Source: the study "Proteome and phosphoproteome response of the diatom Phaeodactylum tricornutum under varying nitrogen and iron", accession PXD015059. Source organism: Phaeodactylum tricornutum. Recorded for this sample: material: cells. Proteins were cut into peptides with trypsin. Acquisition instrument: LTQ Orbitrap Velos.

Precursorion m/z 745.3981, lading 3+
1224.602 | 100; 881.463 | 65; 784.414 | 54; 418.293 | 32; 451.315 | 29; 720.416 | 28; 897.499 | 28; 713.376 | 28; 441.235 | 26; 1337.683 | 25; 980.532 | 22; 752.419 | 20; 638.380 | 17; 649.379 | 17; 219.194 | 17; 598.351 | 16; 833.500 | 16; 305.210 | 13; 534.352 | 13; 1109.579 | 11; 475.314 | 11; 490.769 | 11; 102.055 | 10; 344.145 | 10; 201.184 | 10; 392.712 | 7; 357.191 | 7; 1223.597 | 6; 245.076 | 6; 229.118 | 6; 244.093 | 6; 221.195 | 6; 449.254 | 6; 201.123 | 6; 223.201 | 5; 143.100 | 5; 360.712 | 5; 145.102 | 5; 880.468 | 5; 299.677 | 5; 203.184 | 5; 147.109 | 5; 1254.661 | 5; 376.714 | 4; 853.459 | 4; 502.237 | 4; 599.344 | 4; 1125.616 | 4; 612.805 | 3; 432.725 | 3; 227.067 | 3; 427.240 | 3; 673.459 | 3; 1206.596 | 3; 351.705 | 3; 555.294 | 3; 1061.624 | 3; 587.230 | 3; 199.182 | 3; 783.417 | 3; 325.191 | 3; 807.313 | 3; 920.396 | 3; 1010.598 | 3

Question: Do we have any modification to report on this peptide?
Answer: Yes, it is modified: an iTRAQ 8-plex tag on the N-terminus, oxidation on M13 and an iTRAQ 8-plex tag on K14.

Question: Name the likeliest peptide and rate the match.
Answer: (itraq8)-LGYNEVEDIIADM(ox)K(itraq8)
Certainty: secure

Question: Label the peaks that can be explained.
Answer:
  102.06 imm. E
  201.12 int EV-28
  227.07 int ED-18
  229.12 int EV
  244.09 int NE
  245.08 int ED
  299.68 y2^2
  305.21 cleaved tag
  325.19 y3-64^2
  344.15 int VED
  357.19 y3^2
  360.71 y4-64^2
  392.71 y4^2
  418.29 b1
  449.25 y5^2
  451.32 y1
  475.31 b2
  534.35 y2-64
  598.35 y2
  638.38 b3
  649.38 y3-64
  713.38 y3
  720.42 y4-64
  752.42 b4
  784.41 y4
  833.50 y5-64
  880.47 y5-17
  881.46 b5
  897.50 y5
  980.53 b6
  1010.60 y6
  1109.58 b7
  1125.62 y7
  1206.60 b8-18
  1224.60 b8
  1254.66 y8
  1337.68 b9

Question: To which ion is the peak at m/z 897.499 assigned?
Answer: The peak at m/z 897.499 belongs to y5, i.e. the last 5 residues (IADMK), charge 1+.

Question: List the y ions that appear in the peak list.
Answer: y1, y2, y3, y4, y5, y6, y7 and y8.